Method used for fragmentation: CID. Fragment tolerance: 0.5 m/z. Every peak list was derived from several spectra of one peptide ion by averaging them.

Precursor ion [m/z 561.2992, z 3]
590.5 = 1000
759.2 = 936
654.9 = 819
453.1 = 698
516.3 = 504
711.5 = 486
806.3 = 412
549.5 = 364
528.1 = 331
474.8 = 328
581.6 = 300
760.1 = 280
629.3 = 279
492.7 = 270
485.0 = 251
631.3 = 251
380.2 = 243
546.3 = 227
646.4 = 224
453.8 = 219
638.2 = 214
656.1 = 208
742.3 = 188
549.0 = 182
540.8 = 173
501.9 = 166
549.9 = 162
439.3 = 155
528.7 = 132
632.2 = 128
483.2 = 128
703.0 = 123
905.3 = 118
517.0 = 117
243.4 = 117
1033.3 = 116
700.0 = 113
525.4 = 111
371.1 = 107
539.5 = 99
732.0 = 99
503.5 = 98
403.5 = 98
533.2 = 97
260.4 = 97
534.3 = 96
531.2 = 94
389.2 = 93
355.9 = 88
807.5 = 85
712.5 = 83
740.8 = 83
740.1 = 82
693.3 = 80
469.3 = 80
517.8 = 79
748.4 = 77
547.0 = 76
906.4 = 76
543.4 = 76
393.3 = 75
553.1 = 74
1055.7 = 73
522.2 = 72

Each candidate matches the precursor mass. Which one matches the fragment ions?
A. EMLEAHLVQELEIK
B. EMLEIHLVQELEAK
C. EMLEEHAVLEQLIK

EMLEAHLVQELEIK, option A.

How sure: secure
Identified fragments:
- 380.2: y6++
- 389.2: y3
- 453.1: b8-H2O++
- 474.8: y12+++
- 590.5: y10++
- 631.3: y5
- 632.2: y5 iso1
- 654.9: y11++
- 693.3: b6-H2O
- 711.5: y12++
- 742.3: y6-NH3
- 759.2: y6
- 760.1: y6 iso1